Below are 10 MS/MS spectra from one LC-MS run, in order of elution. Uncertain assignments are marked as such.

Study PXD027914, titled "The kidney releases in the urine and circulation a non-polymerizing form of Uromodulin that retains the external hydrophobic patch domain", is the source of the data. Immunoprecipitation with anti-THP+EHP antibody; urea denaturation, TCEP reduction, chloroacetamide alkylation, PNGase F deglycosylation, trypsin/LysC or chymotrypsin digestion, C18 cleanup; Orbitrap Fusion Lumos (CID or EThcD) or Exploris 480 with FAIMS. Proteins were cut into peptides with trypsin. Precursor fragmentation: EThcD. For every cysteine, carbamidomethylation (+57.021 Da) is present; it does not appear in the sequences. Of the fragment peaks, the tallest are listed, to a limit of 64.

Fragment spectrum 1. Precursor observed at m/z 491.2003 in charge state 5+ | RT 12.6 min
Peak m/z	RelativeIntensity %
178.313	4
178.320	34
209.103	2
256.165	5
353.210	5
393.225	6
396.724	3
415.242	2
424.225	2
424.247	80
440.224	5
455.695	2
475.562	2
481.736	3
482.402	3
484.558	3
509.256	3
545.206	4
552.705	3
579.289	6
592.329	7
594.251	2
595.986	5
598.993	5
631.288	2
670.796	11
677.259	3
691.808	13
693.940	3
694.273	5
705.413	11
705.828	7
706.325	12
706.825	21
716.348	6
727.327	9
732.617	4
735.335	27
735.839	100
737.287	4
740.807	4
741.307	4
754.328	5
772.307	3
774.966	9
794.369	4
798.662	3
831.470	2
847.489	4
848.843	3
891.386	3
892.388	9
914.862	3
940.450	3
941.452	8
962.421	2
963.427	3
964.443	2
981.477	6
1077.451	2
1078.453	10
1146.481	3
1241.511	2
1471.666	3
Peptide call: LDHGSMDHSQMSHESMDHDQK
Confidence: good, 90%
Chemical formula: C96H146N32O38S3 | Calculated monoisotopic mass: 2450.9638 Da | Precursor mass error: +0.5 ppm | Share of listed intensity explained: 8%
Annotation: 440.224 (c4+), 455.695 (c8++), 677.259 (y17+++), 693.940 (c18+++), 694.273 (c18+++ 13C), 740.807 (c13++), 741.307 (c13++ 13C), 772.307 (z13++), 774.966 (c20+++), 848.843 (y14++)

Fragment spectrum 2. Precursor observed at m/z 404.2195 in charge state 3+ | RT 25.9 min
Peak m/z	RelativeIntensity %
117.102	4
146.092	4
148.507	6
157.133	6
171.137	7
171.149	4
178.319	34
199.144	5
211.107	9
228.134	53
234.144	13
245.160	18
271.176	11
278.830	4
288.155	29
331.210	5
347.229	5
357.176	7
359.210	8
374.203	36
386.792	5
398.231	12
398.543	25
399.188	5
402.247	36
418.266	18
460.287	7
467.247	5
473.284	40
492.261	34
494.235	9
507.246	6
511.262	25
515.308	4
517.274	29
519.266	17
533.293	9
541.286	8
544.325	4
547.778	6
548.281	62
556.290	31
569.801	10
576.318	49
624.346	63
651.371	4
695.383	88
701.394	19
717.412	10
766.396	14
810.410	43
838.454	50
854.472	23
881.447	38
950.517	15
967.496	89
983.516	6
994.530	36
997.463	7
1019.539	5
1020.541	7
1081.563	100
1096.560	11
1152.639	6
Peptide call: VQEHIADALSK
Confidence: tentative, 50%
Alternative assignments: VQEHIADAISK [tentative, 50%]
Mass alone cannot separate the I and L versions.
Annotation under the best match: 117.102 (c1+), 211.107 (b2-NH3+), 228.134 (b2+), 234.144 (y2+), 245.160 (c2+), 331.210 (z3+), 347.229 (y3+), 357.176 (b3+), 359.210 (y7++), 374.203 (c3+), 398.543 (prec-NH3+++), 402.247 (z4+), 418.266 (y4+), 492.261 (y9++), 494.235 (b4+), 511.262 (c4+), 517.274 (z5+), 533.293 (y5+), 541.286 (c10++), 547.778 (y10-NH3++), 548.281 (z10++), 556.290 (y10++), 624.346 (c5+), 695.383 (c6+), 701.394 (z7+), 717.412 (y7+), 810.410 (c7+), 838.454 (z8+), 854.472 (y8+), 881.447 (c8+), 967.496 (z9+), 983.516 (y9+), 994.530 (c9+), 1081.563 (c10+), 1096.560 (z10+H+)

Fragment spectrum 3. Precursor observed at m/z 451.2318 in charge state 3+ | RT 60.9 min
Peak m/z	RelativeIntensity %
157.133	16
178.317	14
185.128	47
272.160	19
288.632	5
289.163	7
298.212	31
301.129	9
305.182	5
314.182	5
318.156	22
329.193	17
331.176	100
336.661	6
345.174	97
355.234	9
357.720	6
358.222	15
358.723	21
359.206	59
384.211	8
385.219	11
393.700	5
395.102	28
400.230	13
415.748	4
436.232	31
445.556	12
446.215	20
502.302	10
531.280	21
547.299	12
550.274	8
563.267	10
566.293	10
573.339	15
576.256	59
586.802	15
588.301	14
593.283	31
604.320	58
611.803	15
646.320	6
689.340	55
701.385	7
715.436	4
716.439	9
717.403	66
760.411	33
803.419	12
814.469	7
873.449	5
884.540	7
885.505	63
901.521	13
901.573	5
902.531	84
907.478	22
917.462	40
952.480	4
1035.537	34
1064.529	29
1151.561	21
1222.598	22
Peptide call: YHQFLPNFSAK
Confidence: firm, 99%
Chemical formula: C65H90N16O16 | Calculated monoisotopic mass: 1350.6721 Da | Precursor mass error: +1.1 ppm | Share of listed intensity explained: 43%
Annotation: 288.632 (b4++), 289.163 (z3+), 301.129 (b2+), 305.182 (y3+), 318.156 (c2+), 336.661 (b5-NH3++), 345.174 (b5++), 393.700 (b6++), 436.232 (z4+), 445.556 (prec-NH3+++), 446.215 (c3+), 550.274 (z5+), 566.293 (y5+), 576.256 (b4+), 586.802 (z10++), 593.283 (c4+), 611.803 (c10++), 646.320 (y6-NH3+), 689.340 (b5+), 760.411 (z7+), 803.419 (c6+), 907.478 (z8+), 917.462 (c7+), 1035.537 (z9+), 1064.529 (c8+), 1151.561 (c9+), 1222.598 (c10+)
Further peaks fit a co-eluting peptide: ALIGFAGPR (2+), giving 185.128 (b2+), 298.212 (b3+), 329.193 (y3+), 355.234 (b4+), 400.230 (y4+), 502.302 (b5+), 547.299 (y5+), 573.339 (b6+), 604.320 (y6+), 717.403 (y7+)

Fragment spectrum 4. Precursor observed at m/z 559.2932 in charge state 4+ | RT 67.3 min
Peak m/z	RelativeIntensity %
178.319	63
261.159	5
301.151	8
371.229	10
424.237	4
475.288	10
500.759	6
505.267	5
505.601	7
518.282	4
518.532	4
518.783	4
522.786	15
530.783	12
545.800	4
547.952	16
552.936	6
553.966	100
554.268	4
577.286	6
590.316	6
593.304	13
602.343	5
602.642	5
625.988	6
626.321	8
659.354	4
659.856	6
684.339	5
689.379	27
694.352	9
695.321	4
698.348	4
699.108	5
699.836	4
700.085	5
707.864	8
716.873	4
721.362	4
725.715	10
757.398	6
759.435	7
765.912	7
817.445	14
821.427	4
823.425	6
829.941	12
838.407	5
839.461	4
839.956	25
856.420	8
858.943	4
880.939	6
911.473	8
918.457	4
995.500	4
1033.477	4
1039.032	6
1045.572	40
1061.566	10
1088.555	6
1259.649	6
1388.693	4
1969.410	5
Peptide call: TKVEDTRELLDNVQYAPSR
Confidence: firm, 99%
Chemical formula: C95H156N28O34 | Calculated monoisotopic mass: 2233.1339 Da | Precursor mass error: +4.4 ppm | Share of listed intensity explained: 29%
Annotation: 424.237 (c7++), 475.288 (c4+), 505.267 (b13+++), 505.601 (b13+++ 13C), 547.952 (b14+++), 577.286 (z5+), 590.316 (c5+), 593.304 (y5+), 625.988 (b16+++), 626.321 (b16+++ 13C), 659.354 (c11++), 659.856 (c11++ 13C), 694.352 (y12-NH3++), 707.864 (b12++), 721.362 (y6+), 757.398 (b13++), 765.912 (c13++), 821.427 (b14++), 823.425 (z14++), 829.941 (c14++), 880.939 (z15++), 911.473 (c15++), 918.457 (z8+), 1033.477 (z9+), 1039.032 (c18++), 1259.649 (z11+), 1388.693 (z12+)

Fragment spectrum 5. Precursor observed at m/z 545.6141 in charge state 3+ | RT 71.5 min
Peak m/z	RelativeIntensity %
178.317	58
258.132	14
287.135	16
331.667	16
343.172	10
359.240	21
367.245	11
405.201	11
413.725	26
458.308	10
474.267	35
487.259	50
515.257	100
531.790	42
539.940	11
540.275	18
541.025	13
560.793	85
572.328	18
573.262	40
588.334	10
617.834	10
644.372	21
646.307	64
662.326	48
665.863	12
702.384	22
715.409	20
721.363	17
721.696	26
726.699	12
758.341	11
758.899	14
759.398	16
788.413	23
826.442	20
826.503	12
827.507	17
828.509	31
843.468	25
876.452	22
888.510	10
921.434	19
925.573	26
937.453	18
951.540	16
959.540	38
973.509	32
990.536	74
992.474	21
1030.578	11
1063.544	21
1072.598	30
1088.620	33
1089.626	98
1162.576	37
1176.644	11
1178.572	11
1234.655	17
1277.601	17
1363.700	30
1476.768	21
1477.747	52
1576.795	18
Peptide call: KVNDAVAQFFPENR
Confidence: firm, 99%
Chemical formula: C73H111N21O22 | Calculated monoisotopic mass: 1633.8213 Da | Precursor mass error: -0.5 ppm | Share of listed intensity explained: 53%
Annotation: 258.132 (y4++), 331.667 (y5++), 359.240 (c3+), 405.201 (y6++), 413.725 (b8++), 474.267 (c4+), 487.259 (b9++), 515.257 (y4+), 539.940 (prec-NH3+++), 540.275 (prec-NH3+++ 13C), 560.793 (b10++), 617.834 (c11++), 644.372 (c6+), 646.307 (z5+), 662.326 (y5+), 715.409 (c7+), 826.442 (b8+), 843.468 (c8+), 921.434 (z7+), 937.453 (y7+), 973.509 (b9+), 990.536 (c9+), 992.474 (z8+), 1162.576 (z10+), 1234.655 (c11+), 1277.601 (z11+), 1363.700 (c12+), 1477.747 (c13+)

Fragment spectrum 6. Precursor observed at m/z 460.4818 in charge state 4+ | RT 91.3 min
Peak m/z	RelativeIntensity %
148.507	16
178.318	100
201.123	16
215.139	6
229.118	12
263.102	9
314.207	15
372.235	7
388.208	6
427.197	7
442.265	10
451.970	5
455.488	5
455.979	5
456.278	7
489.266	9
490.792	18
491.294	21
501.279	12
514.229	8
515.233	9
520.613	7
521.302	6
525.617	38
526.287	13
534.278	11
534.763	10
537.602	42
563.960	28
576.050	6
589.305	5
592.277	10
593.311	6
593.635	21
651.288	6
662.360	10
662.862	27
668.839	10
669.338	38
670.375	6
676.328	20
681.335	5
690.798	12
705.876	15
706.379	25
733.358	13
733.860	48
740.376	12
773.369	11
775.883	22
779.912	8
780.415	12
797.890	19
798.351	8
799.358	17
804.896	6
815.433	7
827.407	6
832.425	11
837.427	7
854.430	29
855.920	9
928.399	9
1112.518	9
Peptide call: DIDKALDAAHAAADAWGK
Confidence: good, 90%
Chemical formula: C80H123N23O27 | Calculated monoisotopic mass: 1837.8959 Da | Precursor mass error: +1.2 ppm | Share of listed intensity explained: 27%
Annotation: 201.123 (a2+), 229.118 (b2+), 455.979 (prec-H2O++++), 489.266 (c4+), 534.278 (c10++), 534.763 (y11++), 537.602 (y16+++), 592.277 (y12++), 676.328 (z14++), 733.860 (c15++), 740.376 (z15++), 773.369 (z8+), 797.890 (z16++), 854.430 (z17++)

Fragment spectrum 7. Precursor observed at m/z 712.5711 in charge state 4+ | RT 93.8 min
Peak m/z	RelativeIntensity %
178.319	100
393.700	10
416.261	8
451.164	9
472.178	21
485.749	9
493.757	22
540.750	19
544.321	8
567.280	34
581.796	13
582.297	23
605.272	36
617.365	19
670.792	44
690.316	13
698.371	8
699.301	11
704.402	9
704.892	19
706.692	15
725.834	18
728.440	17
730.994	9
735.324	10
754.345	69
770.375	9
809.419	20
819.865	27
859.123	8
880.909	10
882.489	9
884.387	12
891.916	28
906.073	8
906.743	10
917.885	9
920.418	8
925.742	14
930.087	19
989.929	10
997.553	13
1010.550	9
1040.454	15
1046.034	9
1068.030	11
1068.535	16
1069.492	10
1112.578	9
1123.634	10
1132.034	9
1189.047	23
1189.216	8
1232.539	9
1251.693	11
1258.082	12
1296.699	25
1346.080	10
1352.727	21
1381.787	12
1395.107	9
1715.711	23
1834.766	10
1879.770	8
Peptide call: DDSHDQVLGLEMGADDYVTKPCEPR
Confidence: good, 90%
Chemical formula: C118H183N33O45S2 | Calculated monoisotopic mass: 2846.2487 Da | Precursor mass error: +2.3 ppm | Share of listed intensity explained: 39%
Annotation: 393.700 (y6++), 472.178 (c4+), 485.749 (z8++), 493.757 (y8++), 540.750 (b10++), 567.280 (z9++), 605.272 (b11++), 670.792 (b12++), 690.316 (y11++), 699.301 (b13++), 725.834 (y12++), 754.345 (y13++), 770.375 (z6+), 819.865 (y14++), 884.387 (y15++), 906.073 (z24+++), 1189.047 (z21++), 1232.539 (c22++), 1715.711 (c16+)
Further peaks fit a co-eluting peptide: LLADDAVALQLQR (2+), giving 416.261 (y3+), 544.321 (y4+), 698.371 (b7+), 728.440 (y6+), 882.489 (b9+), 1010.550 (b10+), 1123.634 (b11+), 1251.693 (b12+)

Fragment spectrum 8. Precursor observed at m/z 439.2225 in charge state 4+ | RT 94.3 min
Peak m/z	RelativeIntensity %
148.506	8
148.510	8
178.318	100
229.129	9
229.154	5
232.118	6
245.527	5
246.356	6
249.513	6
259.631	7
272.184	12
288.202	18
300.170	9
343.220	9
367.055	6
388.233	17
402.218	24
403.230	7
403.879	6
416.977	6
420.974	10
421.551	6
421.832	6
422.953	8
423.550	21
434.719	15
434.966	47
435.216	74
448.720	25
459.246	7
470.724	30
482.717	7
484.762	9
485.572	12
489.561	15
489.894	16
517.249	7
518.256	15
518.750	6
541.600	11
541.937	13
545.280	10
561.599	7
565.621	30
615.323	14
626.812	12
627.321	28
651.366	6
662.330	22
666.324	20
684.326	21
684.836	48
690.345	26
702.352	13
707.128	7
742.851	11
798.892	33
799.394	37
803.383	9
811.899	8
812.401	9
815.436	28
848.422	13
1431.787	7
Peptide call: WLADYHHLSLDDLR
Confidence: firm, 99%
Chemical formula: C80H116N22O23 | Calculated monoisotopic mass: 1752.8584 Da | Precursor mass error: +1.4 ppm | Share of listed intensity explained: 57%
Annotation: 259.631 (y4++), 272.184 (z2+), 288.202 (y2+), 300.170 (b2+), 388.233 (c3+), 403.230 (y3+), 423.550 (y10+++), 434.719 (prec-H2O++++), 434.966 (prec-NH3++++), 435.216 (prec-NH3++++ 13C), 470.724 (c7++), 484.762 (y8++), 485.572 (y12+++), 489.561 (b12+++), 489.894 (b12+++ 13C), 518.256 (y4+), 518.750 (b8++), 545.280 (z9++), 615.323 (z5+), 626.812 (z10++), 627.321 (c10++), 666.324 (c5+), 684.326 (z11++), 684.836 (c11++), 702.352 (z6+), 798.892 (c13++), 799.394 (c13++ 13C), 803.383 (c6+), 815.436 (z7+)

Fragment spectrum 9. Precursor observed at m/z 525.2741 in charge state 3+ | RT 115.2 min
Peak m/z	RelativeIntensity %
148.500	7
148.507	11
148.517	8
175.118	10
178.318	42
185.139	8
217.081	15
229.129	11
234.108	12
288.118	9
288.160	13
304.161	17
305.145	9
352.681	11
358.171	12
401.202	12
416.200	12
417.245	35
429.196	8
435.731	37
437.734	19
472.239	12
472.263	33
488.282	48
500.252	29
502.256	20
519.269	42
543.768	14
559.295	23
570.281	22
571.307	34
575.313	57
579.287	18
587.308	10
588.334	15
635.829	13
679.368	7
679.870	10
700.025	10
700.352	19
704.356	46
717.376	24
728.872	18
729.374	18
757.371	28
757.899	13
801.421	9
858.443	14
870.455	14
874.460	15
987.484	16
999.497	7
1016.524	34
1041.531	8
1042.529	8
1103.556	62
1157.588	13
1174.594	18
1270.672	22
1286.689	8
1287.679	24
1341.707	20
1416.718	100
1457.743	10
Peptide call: TDALAVEGLESALER
Confidence: firm, 99%
Chemical formula: C66H112N18O26 | Calculated monoisotopic mass: 1572.7995 Da | Precursor mass error: +0.6 ppm | Share of listed intensity explained: 76%
Annotation: 175.118 (y1+), 217.081 (b2+), 234.108 (c2+), 288.118 (b3+), 288.160 (y5++), 304.161 (y2+), 305.145 (c3+), 352.681 (y6++), 401.202 (b4+), 417.245 (y3+), 429.196 (int(EGLE)), 437.734 (y8++), 472.239 (b5+), 472.263 (z4+), 488.282 (y4+), 502.256 (y9++), 519.269 (prec-H2O+++), 559.295 (z5+), 571.307 (b6+), 575.313 (y5+), 587.308 (y11++), 588.334 (c6+), 679.368 (y13++), 679.870 (y13++ 13C), 700.352 (b7+), 704.356 (y6+), 717.376 (c7+), 728.872 (z14++), 729.374 (a8+), 757.371 (b8+), 801.421 (z7+), 858.443 (z8+), 870.455 (b9+), 874.460 (y8+), 987.484 (z9+), 999.497 (b10+), 1016.524 (c10+), 1103.556 (c11+), 1174.594 (c12+), 1286.689 (y12+), 1287.679 (c13+), 1341.707 (z13+), 1416.718 (c14+), 1457.743 (z14+H+)

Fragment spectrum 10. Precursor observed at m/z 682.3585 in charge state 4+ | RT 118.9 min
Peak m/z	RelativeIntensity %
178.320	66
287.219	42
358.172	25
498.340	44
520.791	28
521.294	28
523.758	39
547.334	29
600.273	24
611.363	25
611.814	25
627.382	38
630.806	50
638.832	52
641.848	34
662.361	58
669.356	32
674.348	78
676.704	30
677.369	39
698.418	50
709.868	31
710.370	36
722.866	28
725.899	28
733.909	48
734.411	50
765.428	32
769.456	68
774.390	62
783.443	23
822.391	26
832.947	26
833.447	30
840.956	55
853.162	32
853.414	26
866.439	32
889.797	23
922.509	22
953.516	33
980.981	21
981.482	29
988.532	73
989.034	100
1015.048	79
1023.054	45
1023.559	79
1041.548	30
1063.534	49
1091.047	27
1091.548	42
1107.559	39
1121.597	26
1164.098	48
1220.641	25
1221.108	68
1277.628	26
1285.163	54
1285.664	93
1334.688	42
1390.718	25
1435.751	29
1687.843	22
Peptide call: LRYPDCQIDVLAPEWSRPILER
Confidence: firm, 99%
Chemical formula: C122H192N34O35S | Calculated monoisotopic mass: 2725.4010 Da | Precursor mass error: +1.4 ppm | Share of listed intensity explained: 54%
Annotation: 287.219 (c2+), 520.791 (z8++), 521.294 (z8++ 13C), 523.758 (b8++), 547.334 (c4+), 611.363 (z5+), 627.382 (y5+), 630.806 (b10++), 641.848 (y10++), 662.361 (c5+), 669.356 (z11++), 677.369 (y11++), 722.866 (b12++), 725.899 (z12++), 733.909 (y12++), 734.411 (y12++ 13C), 783.443 (y13++), 822.391 (c6+), 832.947 (z14++), 833.447 (z14++ 13C), 840.956 (y14++), 866.439 (z21+++), 953.516 (z16++), 980.981 (c16++), 981.482 (c16++ 13C), 1041.548 (y17++), 1063.534 (c8+), 1091.047 (z18++), 1091.548 (z18++ 13C), 1107.559 (c18++), 1164.098 (c19++), 1220.641 (c20++), 1221.108 (z20++), 1277.628 (c10+), 1285.163 (c21++), 1285.664 (c21++ 13C), 1390.718 (c11+), 1687.843 (c14+)